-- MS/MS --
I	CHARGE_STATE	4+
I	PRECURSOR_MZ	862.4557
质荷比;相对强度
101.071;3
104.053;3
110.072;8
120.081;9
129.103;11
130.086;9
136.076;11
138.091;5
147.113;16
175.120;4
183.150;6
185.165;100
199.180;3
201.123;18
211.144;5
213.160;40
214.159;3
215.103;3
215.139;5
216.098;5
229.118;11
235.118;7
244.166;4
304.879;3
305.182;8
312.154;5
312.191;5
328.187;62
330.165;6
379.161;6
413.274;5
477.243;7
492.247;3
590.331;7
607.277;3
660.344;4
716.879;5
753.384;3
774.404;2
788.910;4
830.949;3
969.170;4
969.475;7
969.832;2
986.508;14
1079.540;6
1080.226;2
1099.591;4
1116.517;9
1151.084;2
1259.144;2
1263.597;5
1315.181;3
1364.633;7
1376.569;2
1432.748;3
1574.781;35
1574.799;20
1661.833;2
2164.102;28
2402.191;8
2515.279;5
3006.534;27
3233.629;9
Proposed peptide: LVDLTNYLLTHPHELIPLTFFSERYESAK (confident)
Mass error: +0.4 ppm
Explained intensity: 81%
Cleavages seen: 16 of 28
Protein match: Purine biosynthesis transcriptional repressor PurR (purR, P37551)
Protein positions: 9-37
Precursor neutral mass: 3445.794 Da
Order not fixed by the main ion series: L1-V2, N6-L8, P12-I16, P17-L18, S22-E23, R24-E26, S27-A28
Peak labels: [(185.165, "a2"), (328.187, "b3"), (213.160, "b2"), (1574.781, "y13"), (2164.102, "y18"), (3006.534, "y25"), (201.123, "y2-NH3"), (147.113, "y1"), (136.076, "immonium Y"), (229.118, "DL internal"), (129.103, "y1-H2O"), (120.081, "immonium F"), (1116.517, "y9"), (130.086, "y1-NH3"), (110.072, "immonium H"), (2402.191, "y20"), (305.182, "y3"), (235.118, "HP internal"), (477.243, "PHEL internal"), (1364.633, "y11"), (590.331, "PHELI internal"), (969.475, "y8"), (183.150, "IP-CO internal"), (330.165, "DLT internal"), (379.161, "TNY internal"), (312.154, "DLT-H2O internal"), (2515.279, "y21"), (216.098, "TN internal"), (1263.597, "y10"), (312.191, "PLT internal"), (215.139, "LT internal"), (211.144, "IP internal"), (969.170, "y24 3+"), (753.384, "y6"), (492.247, "LTNY internal"), (215.103, "VD internal"), (1151.084, "y19 2+")]

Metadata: The biological material was derived from Bacillus subtilis subsp. subtilis str. 168. Sample details: strain: 168. The proteins had been digested by trypsin. MS instrument: Q Exactive.